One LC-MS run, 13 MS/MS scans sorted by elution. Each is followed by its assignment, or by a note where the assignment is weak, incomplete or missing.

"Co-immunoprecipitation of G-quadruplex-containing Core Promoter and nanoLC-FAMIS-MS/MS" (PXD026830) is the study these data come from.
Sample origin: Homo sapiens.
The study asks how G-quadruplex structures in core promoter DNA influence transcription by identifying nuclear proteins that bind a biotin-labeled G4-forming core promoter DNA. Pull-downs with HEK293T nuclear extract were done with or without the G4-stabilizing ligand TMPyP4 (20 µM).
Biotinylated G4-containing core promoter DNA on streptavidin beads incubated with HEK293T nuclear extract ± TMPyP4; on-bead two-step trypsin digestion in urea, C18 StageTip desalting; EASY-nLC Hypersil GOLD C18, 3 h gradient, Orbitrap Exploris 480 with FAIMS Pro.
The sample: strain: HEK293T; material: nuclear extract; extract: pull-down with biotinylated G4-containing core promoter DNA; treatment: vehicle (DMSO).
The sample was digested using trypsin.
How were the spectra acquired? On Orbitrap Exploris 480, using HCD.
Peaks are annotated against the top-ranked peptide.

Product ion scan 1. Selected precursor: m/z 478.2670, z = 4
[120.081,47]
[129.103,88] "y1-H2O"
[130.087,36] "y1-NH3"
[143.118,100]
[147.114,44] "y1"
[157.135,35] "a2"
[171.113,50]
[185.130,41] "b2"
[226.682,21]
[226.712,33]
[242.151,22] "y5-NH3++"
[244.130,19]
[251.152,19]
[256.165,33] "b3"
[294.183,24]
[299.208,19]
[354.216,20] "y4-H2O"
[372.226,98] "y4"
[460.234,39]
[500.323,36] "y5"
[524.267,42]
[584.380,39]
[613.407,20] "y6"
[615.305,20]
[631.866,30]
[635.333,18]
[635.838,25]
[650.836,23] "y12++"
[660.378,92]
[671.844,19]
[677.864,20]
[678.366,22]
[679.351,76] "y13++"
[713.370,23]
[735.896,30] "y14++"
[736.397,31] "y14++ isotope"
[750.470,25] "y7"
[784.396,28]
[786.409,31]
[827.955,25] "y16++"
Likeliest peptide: LAAAILGGVDQIHIKPGAK, carrying a calcium ion in place of two protons (+37.947 Da) at an undetermined site, 90%
Organism: Homo sapiens

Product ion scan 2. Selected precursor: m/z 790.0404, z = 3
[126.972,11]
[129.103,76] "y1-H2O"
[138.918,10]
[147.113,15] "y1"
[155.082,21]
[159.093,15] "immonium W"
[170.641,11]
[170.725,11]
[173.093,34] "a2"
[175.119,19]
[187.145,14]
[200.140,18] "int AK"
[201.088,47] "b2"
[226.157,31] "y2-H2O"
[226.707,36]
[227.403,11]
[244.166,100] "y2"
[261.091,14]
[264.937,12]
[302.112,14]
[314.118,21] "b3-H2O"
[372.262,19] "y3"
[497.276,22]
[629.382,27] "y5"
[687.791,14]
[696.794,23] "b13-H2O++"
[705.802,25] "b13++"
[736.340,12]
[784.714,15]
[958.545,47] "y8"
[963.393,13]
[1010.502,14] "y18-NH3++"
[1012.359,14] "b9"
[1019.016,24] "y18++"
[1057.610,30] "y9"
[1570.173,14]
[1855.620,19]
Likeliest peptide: EAMEDGEIDGNKVTLDWAKPK with a sodium ion in place of a proton (+21.982 Da); the site is not settled, 40%

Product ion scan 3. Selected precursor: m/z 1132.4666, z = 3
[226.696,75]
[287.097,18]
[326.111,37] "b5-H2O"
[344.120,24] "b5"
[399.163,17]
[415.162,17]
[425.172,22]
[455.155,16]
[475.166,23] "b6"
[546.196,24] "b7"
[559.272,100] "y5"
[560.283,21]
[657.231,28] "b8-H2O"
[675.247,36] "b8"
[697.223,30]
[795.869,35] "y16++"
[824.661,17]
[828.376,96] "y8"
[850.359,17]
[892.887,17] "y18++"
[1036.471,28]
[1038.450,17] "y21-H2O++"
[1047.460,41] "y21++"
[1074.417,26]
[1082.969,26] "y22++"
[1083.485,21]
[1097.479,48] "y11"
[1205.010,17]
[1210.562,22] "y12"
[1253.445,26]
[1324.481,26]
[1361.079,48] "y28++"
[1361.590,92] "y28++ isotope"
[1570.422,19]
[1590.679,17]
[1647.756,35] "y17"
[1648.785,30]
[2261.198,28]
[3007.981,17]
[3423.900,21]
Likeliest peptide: GGGGDMAEPSEAGDAPPDDGPPGELGPDGPDGPEEK plus a sodium ion in place of a proton (+21.982 Da), site not determined, 40%

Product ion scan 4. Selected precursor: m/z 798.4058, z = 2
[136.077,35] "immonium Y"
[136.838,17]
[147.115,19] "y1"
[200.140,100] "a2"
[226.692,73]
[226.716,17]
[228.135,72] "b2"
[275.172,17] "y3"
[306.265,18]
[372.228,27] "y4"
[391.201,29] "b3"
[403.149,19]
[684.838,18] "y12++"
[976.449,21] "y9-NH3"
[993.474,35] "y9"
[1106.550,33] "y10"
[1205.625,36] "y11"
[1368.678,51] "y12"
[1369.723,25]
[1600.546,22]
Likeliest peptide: NIYVLQELDNPGAK with a sodium ion in place of a proton (+21.982 Da); the site is not settled, 90%
Organism: Homo sapiens

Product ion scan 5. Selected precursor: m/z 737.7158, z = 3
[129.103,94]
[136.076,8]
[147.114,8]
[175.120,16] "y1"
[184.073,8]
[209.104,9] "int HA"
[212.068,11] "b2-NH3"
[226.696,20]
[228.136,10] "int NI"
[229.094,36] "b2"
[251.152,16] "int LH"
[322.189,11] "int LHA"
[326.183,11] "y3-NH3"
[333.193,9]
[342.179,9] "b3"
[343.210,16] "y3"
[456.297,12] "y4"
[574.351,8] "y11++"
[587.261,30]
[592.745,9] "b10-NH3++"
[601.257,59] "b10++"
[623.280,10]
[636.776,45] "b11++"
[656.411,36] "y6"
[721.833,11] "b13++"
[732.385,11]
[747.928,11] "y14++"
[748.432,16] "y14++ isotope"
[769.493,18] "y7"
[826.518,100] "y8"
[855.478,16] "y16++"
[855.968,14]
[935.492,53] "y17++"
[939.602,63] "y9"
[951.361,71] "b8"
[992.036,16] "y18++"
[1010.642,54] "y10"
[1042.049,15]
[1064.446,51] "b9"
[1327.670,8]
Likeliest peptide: NNIC[Carbamidomethyl]SQPDLHAIGLSIIPAR + a sodium ion in place of a proton (+21.982 Da) (site open), 90%
Organism: Homo sapiens

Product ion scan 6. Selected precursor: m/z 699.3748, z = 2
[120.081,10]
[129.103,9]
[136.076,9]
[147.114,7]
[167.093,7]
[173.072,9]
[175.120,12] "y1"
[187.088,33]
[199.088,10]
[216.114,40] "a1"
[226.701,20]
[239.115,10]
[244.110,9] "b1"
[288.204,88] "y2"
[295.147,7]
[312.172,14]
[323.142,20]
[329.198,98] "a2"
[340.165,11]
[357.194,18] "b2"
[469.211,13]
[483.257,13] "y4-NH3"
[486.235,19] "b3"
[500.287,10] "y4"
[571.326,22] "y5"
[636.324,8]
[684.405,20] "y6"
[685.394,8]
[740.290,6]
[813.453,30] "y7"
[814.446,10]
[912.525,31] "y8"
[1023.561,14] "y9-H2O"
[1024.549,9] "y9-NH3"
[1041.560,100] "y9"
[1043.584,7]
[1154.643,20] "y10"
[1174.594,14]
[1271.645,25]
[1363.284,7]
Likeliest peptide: [Carbamidomethyl]-WLEVEIAPDIR, 70%

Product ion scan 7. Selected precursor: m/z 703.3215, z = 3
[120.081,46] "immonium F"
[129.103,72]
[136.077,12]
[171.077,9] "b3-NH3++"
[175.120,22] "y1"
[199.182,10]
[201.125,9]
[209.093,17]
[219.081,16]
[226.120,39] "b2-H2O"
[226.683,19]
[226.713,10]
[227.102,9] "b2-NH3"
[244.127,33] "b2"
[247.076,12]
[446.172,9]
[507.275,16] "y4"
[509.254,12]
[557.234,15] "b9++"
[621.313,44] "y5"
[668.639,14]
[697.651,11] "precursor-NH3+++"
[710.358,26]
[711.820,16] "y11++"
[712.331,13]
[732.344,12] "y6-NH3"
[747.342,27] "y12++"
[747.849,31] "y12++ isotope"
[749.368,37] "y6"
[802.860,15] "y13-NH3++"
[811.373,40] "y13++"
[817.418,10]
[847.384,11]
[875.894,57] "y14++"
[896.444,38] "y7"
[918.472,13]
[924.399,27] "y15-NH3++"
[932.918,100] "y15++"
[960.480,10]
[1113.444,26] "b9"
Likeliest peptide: DKNEQAFEEVFQNANFR plus a sodium ion in place of a proton (+21.982 Da), site not determined, 90%
Organism: Homo sapiens

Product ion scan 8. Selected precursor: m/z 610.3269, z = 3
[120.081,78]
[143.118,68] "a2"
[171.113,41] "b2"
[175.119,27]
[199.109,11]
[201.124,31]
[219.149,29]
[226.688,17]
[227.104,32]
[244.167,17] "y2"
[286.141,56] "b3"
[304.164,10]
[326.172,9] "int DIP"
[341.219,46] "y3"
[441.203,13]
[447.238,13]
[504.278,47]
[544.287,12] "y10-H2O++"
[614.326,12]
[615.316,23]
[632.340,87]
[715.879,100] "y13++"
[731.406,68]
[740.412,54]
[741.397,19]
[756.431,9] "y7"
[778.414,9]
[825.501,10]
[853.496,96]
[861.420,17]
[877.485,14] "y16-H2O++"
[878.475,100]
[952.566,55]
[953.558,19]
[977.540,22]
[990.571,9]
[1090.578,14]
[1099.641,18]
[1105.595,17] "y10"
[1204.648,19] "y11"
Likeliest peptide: GLDIPEVDLVIQSSPPK, carrying a sodium ion in place of a proton (+21.982 Da) at an undetermined site, 90%
Organism: Homo sapiens

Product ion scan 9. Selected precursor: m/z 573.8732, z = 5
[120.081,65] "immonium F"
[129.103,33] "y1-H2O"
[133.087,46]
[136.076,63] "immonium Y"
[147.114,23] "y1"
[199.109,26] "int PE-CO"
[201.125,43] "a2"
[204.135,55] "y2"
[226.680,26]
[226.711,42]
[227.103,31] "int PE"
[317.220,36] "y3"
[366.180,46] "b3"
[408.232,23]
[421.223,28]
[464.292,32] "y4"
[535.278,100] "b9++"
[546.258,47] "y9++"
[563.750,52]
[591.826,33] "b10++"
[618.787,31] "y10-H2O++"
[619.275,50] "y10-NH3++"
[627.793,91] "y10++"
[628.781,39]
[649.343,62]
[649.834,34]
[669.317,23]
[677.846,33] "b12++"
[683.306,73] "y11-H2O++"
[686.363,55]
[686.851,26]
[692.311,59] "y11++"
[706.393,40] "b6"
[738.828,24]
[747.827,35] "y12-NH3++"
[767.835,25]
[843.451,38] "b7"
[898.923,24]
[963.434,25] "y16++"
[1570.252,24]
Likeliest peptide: VEHINLHPELDGQEYVVEFDFLGK plus a calcium ion in place of two protons (+37.947 Da), site not determined, 90%
Organism: Homo sapiens

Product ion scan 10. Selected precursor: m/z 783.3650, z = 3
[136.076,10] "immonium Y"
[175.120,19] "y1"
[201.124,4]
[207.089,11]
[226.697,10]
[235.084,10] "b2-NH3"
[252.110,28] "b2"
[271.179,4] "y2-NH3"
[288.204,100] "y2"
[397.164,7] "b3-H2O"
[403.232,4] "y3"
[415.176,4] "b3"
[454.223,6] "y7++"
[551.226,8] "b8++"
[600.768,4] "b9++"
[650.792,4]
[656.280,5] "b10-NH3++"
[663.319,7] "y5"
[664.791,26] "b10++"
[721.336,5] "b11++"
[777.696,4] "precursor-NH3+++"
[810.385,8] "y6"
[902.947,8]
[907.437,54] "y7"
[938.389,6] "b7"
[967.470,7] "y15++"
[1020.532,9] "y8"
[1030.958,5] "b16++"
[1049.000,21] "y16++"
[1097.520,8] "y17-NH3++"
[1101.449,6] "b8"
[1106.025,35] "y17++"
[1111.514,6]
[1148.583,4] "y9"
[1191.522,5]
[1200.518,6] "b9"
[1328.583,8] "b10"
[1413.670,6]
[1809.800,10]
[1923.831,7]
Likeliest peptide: HNYEC[Carbamidomethyl]LVYVQLPFMEDLR and a sodium ion in place of a proton (+21.982 Da), position not fixed by the fragments, 90%
Organism: Homo sapiens

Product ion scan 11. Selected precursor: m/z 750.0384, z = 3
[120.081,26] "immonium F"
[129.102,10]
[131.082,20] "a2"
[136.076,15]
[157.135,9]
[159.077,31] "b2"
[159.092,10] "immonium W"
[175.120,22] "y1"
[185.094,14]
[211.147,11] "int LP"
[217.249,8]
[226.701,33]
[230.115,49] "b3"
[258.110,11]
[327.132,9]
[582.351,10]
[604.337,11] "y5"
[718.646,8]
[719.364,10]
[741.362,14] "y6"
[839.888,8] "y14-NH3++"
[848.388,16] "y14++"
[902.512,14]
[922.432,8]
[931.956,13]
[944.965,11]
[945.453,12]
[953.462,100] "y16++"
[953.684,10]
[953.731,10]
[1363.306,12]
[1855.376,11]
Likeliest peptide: SAALPIFSSFVSNWDEATKR and a sodium ion in place of a proton (+21.982 Da), position not fixed by the fragments, 40%

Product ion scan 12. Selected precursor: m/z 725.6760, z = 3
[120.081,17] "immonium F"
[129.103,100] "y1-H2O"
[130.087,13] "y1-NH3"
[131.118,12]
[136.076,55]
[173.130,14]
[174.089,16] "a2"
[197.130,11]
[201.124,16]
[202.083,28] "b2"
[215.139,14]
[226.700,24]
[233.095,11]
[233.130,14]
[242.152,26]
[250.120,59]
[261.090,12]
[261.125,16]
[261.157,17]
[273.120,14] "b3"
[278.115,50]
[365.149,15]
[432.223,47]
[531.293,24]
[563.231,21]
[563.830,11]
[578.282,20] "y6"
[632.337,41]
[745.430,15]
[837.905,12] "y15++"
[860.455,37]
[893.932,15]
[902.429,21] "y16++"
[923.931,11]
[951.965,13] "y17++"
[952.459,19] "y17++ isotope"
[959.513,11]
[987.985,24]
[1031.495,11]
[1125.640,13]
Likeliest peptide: NSAVETVEQELLFVGSETGK, carrying a calcium ion in place of two protons (+37.947 Da) at an undetermined site, 40%

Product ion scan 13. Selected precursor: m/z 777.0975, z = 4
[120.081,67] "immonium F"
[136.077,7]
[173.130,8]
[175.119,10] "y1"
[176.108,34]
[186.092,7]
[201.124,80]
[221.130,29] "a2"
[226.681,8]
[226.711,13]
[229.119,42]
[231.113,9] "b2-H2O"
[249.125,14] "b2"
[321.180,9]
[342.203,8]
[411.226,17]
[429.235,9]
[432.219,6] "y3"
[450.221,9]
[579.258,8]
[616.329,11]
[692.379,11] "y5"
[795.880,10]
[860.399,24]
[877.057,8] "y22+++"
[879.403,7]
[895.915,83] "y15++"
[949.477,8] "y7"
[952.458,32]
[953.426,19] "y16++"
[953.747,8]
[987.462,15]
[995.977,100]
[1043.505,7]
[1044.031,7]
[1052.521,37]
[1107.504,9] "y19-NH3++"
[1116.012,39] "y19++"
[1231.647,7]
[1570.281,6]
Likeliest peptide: FTLDC[Carbamidomethyl]THPVEDGIMDAANFEQFLQER with a sodium ion in place of a proton (+21.982 Da) (unlocalised), 40%